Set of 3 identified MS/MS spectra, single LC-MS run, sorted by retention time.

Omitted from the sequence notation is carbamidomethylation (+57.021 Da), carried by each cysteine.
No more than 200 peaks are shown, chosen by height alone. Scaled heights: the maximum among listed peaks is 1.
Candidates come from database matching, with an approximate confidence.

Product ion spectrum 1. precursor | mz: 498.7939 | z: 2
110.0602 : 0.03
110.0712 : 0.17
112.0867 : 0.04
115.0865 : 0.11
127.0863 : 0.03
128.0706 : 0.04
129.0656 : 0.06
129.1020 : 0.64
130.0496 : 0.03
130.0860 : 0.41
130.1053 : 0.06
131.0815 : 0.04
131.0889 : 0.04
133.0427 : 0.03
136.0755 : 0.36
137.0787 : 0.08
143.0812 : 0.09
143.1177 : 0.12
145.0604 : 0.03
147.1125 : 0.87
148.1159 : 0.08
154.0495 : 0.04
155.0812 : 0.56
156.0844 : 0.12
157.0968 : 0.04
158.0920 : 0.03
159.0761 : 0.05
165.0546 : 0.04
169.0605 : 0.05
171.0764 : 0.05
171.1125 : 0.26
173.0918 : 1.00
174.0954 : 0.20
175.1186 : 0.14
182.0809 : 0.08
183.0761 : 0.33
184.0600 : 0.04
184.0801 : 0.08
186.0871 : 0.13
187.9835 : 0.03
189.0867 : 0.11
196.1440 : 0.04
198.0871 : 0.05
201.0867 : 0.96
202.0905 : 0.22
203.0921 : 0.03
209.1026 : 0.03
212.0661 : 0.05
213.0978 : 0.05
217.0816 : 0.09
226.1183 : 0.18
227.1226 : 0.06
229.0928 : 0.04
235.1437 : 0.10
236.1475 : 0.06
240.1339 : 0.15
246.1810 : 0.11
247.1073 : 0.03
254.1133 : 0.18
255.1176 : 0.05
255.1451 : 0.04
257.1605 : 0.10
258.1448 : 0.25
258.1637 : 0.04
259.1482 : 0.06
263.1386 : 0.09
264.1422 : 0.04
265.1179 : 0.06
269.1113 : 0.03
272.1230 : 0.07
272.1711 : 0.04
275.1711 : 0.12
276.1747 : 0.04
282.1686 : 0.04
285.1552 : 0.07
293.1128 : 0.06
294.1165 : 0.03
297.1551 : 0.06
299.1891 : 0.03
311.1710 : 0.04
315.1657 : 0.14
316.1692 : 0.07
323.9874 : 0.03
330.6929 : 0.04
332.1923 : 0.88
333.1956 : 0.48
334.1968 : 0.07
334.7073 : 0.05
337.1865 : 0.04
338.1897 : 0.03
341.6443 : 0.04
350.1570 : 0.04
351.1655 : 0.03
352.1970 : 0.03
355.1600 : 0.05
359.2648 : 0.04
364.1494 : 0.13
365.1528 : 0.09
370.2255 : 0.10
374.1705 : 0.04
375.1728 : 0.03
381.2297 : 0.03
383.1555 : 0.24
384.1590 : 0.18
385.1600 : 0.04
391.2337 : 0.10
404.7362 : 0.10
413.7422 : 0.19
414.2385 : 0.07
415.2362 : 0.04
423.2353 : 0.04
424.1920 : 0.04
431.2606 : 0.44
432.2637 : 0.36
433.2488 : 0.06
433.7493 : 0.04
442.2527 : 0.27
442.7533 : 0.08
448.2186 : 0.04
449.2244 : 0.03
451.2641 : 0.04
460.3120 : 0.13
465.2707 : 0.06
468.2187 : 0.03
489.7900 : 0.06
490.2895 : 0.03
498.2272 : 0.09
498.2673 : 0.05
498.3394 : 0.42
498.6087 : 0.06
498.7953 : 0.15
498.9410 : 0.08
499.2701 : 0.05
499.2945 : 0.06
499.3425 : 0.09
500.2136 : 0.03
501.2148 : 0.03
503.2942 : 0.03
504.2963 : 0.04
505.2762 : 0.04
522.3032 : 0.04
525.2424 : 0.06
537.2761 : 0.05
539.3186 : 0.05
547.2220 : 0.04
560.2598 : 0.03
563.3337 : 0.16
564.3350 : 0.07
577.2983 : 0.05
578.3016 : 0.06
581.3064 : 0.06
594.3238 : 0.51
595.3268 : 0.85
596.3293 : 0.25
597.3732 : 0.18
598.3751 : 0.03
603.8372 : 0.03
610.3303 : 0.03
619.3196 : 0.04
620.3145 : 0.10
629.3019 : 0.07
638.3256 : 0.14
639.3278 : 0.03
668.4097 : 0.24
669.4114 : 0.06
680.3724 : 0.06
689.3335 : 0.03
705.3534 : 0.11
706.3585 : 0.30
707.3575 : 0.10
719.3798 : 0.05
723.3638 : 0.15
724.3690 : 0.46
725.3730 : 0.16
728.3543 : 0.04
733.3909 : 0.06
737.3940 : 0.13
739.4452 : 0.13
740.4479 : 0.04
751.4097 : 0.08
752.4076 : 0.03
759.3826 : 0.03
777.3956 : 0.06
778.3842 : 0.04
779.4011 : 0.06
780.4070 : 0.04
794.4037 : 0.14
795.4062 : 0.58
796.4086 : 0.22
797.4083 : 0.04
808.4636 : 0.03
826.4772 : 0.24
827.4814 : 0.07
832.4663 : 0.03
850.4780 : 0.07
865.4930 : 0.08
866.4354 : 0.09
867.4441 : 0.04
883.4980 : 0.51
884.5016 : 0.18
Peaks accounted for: y(1) at 147.1125, y(2) at 246.1810, y(3) at 359.2648, y(4) at 460.3120, y(5) at 597.3732, y(5)(2+) at 299.1891, y(6) at 668.4097, y(6)(2+) at 334.7073, y(7) at 739.4452, y(7)(2+) at 370.2255, y(8) at 826.4772, y(8)(2+) at 413.7422, y(9) at 883.4980, y(9)(2+) at 442.2527, b(2) at 171.1125, b(3) at 258.1448, b(6) at 537.2761, b(7) at 638.3256, b(8) at 751.4097, b(9) at 850.4780, y(1)-H2O at 129.1020, y(1)-NH3 at 130.0860, y(8)-H2O at 808.4636, y(8)-H2O(2+) at 404.7362, y(9)-H2O at 865.4930, y(9)-H2O(2+) at 433.2488, b(3)-H2O at 240.1339, b(4)-H2O at 311.1710, b(7)-H2O at 620.3145, b(8)-H2O at 733.3909, b(9)-H2O at 832.4663, a(2) at 143.1177, a(7) at 610.3303, prec-H2O(2+) at 489.7900, prec(2+) at 498.7953, internal HTL at 352.1970, internal AHTL at 423.2353, internal HTLV at 451.2641, imm(H) at 110.0712, y(1)-H2O 13C at 130.1053, y(1)-NH3 13C at 131.0889, y(1) 13C at 148.1159, b(3) 13C at 259.1482, y(9)-H2O(2+) 13C at 433.7493, y(9)(2+) 13C at 442.7533, prec-H2O(2+) 13C at 490.2895, prec(2+) 13C at 499.2945, y(5) 13C at 598.3751, b(7) 13C at 639.3278, y(6) 13C at 669.4114, y(7) 13C at 740.4479, b(8) 13C at 752.4076, y(8) 13C at 827.4814, y(9) 13C at 884.5016
Suggested sequence: LGSAAHTLVK [very strong]
Backbone bonds with an ion: 9 of 9

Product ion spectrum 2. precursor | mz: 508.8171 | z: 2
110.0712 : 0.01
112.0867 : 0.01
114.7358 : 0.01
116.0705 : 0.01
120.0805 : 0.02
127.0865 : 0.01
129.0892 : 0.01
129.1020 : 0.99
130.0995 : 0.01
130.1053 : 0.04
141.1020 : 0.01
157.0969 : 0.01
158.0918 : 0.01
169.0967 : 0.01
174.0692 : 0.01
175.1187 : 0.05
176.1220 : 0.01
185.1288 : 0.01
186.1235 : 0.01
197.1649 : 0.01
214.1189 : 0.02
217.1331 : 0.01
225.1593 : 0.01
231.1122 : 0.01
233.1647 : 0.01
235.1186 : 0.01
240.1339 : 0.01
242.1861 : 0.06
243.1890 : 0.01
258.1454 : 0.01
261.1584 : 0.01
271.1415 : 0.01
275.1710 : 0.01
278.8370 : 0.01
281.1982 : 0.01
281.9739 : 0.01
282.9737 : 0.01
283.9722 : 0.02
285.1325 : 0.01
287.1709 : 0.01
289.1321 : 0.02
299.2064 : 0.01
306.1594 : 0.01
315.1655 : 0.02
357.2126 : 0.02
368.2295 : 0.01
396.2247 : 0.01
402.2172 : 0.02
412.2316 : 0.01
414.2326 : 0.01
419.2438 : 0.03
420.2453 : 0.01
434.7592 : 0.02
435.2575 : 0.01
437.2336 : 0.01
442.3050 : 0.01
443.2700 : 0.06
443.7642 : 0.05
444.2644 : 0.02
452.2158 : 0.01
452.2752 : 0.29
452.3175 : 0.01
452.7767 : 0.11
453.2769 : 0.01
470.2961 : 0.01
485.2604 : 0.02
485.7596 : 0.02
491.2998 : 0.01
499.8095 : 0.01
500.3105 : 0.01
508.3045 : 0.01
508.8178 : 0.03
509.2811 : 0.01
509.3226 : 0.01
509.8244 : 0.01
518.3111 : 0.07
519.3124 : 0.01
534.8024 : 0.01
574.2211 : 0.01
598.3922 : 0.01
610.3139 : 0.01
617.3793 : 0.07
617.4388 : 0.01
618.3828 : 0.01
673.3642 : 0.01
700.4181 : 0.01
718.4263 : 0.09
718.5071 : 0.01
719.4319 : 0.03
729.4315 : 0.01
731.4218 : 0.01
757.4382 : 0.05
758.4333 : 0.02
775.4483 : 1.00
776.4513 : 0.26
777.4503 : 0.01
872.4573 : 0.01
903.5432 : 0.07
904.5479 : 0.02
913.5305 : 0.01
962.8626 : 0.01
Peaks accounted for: y(1) at 175.1187, y(2) at 306.1594, y(3) at 419.2438, y(4) at 518.3111, y(5) at 617.3793, y(6) at 718.4263, y(7) at 775.4483, y(8) at 903.5432, y(8)(2+) at 452.2752, b(2) at 242.1861, b(3) at 299.2064, b(6) at 598.3922, y(1)-NH3 at 158.0918, y(2)-NH3 at 289.1321, y(3)-NH3 at 402.2172, y(6)-H2O at 700.4181, y(7)-H2O at 757.4382, y(8)-H2O(2+) at 443.2700, y(8)-NH3(2+) at 443.7642, b(2)-NH3 at 225.1593, b(3)-H2O at 281.1982, prec-H2O(2+) at 499.8095, prec(2+) at 508.8178, internal KG at 186.1235, internal GTV-H2O at 240.1339, internal GTV at 258.1454, internal KGT at 287.1709, internal GTVV at 357.2126, imm(R-NH3) at 112.0867, y(1) 13C at 176.1220, b(2) 13C at 243.1890, y(3) 13C at 420.2453, y(8)-NH3(2+) 13C at 444.2644, y(8)(2+) 13C at 452.7767, y(8)(2+) 13C2 at 453.2769, prec-H2O(2+) 13C at 500.3105, prec(2+) 13C at 509.3226, prec(2+) 13C2 at 509.8244, y(4) 13C at 519.3124, y(5) 13C at 618.3828, y(6) 13C at 719.4319, y(7) 13C at 776.4513, y(7) 13C2 at 777.4503, y(8) 13C at 904.5479
Suggested sequence: IKGTVVLMR [strong] / LKGTVVLMR [very weak]
The sequence fits with Ile and with Leu.
Backbone bonds with an ion: 8 of 8

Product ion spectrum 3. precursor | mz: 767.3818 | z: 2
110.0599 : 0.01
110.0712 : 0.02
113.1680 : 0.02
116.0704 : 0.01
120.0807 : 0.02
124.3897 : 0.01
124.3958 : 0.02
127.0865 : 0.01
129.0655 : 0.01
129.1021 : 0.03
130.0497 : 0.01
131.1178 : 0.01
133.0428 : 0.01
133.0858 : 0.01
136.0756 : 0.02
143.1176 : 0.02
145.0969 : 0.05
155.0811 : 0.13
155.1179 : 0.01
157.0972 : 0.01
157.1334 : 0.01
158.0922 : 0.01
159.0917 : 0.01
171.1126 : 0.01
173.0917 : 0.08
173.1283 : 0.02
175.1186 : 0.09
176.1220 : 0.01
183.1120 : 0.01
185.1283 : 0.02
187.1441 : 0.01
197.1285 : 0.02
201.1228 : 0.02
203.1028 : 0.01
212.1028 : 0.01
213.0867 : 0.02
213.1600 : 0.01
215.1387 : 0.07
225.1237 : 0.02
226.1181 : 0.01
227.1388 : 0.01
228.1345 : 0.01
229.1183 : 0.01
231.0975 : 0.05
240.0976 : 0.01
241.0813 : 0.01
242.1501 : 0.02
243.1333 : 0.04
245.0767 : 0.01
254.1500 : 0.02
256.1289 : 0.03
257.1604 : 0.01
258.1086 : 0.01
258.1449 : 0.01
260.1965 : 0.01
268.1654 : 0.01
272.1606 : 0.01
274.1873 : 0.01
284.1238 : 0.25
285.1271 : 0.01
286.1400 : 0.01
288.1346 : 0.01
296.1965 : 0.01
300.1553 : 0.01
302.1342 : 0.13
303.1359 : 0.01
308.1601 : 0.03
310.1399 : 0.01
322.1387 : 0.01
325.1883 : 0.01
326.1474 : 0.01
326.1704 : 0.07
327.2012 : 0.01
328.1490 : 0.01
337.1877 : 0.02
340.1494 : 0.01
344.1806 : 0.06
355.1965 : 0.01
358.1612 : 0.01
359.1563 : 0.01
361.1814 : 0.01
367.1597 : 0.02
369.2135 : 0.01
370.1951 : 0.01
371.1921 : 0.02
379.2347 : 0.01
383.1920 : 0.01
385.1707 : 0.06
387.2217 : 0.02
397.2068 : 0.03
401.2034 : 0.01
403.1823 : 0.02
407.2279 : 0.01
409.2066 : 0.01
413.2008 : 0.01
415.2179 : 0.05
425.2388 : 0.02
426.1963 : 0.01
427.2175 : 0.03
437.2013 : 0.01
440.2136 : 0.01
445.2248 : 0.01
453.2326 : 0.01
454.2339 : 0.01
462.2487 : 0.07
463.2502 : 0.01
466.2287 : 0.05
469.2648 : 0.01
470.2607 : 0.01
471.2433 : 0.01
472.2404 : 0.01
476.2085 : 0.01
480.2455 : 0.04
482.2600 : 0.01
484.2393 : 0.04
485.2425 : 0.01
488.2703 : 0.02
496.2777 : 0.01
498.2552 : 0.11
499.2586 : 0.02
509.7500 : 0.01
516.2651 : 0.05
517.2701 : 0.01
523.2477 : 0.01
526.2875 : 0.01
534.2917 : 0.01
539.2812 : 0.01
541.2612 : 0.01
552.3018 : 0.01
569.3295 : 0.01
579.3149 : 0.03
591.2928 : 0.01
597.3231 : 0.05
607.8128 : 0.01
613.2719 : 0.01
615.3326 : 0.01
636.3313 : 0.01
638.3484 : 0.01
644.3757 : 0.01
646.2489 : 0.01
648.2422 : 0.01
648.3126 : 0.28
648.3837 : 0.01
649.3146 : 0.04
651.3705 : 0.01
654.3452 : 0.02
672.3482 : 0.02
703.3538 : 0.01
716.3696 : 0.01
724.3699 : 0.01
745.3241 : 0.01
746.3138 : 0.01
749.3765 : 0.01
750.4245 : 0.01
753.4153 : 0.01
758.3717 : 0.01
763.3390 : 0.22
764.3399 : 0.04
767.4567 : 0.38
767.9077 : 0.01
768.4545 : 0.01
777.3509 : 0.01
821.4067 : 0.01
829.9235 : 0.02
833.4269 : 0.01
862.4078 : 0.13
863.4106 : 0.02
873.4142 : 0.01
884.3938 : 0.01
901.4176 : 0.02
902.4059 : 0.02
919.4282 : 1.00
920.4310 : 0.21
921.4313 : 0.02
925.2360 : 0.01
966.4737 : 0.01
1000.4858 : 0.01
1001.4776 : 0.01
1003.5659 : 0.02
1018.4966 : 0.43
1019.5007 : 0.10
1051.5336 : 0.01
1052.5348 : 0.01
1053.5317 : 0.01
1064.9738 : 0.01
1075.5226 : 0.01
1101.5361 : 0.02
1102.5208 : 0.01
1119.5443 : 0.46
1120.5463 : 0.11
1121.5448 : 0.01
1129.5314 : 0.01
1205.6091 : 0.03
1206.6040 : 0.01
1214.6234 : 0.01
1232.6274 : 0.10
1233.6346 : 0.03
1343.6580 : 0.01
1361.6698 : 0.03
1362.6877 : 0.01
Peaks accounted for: y(1) at 175.1186, y(2) at 274.1873, y(4) at 462.2487, y(5) at 591.2928, y(6) at 648.3126, y(7) at 763.3390, y(8) at 862.4078, y(9) at 919.4282, y(10) at 1018.4966, y(10)(2+) at 509.7500, y(11) at 1119.5443, y(12) at 1232.6274, y(13) at 1361.6698, b(2) at 173.0917, b(3) at 302.1342, b(4) at 415.2179, b(5) at 516.2651, b(6) at 615.3326, b(7) at 672.3482, b(12) at 1129.5314, y(1)-NH3 at 158.0922, y(2)-NH3 at 257.1604, y(4)-NH3 at 445.2248, y(7)-H2O at 745.3241, y(7)-NH3 at 746.3138, y(9)-H2O at 901.4176, y(9)-NH3 at 902.4059, y(10)-H2O at 1000.4858, y(10)-NH3 at 1001.4776, y(11)-H2O at 1101.5361, y(11)-NH3 at 1102.5208, y(12)-H2O at 1214.6234, y(12)-H2O(2+) at 607.8128, y(13)-H2O at 1343.6580, b(2)-H2O at 155.0811, b(3)-H2O at 284.1238, b(4)-H2O at 397.2068, b(5)-H2O at 498.2552, b(6)-H2O at 597.3231, b(7)-H2O at 654.3452, b(8)-H2O at 753.4153, a(2) at 145.0969, a(4) at 387.2217, a(5) at 488.2703, prec-H2O(2+) at 758.3717, internal VG-CO at 129.1021, internal VG at 157.0972, internal TV-CO at 173.1283, internal TV-H2O at 183.1120, internal LT-CO at 187.1441, internal LT-H2O at 197.1285, internal TV at 201.1228, internal TE-CO at 203.1028, internal TE-H2O at 213.0867, internal LT at 215.1387, internal EL-H2O at 225.1237, internal TE at 231.0975, internal EL at 243.1333, internal TVG at 258.1449, internal GMV at 288.1346, internal TEL-H2O at 326.1704, internal TEL at 344.1806, internal VGVD at 371.1921, y(1) 13C at 176.1220, b(3)-H2O 13C at 285.1271, b(3) 13C at 303.1359, y(4) 13C at 463.2502, b(5)-H2O 13C at 499.2586, b(5) 13C at 517.2701, y(6) 13C at 649.3146, y(7) 13C at 764.3399, y(8) 13C at 863.4106, y(9) 13C at 920.4310, y(9) 13C2 at 921.4313, y(10) 13C at 1019.5007, y(11) 13C at 1120.5463, y(11) 13C2 at 1121.5448, y(12) 13C at 1233.6346
Suggested sequence: ATELTVGVDGEGMVR [very strong]
Backbone bonds with an ion: 13 of 14

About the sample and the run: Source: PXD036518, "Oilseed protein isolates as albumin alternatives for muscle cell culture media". The study tests bulk oilseed protein isolates from rapeseed, cottonseed and soybean as cheap replacements for recombinant albumin in serum-free media for bovine muscle stem cells. The isolates were characterized by shotgun proteomics to relate their protein composition to their function in culture. Experimental condition: organism: Glycine max; material: soybean protein isolate; extract: alkaline extraction, acid precipitation, soluble at pH 7.2, ultrafiltration 3 kDa. Proteolysis was carried out with trypsin. Which instrument and fragmentation? Orbitrap Exploris 480 and HCD.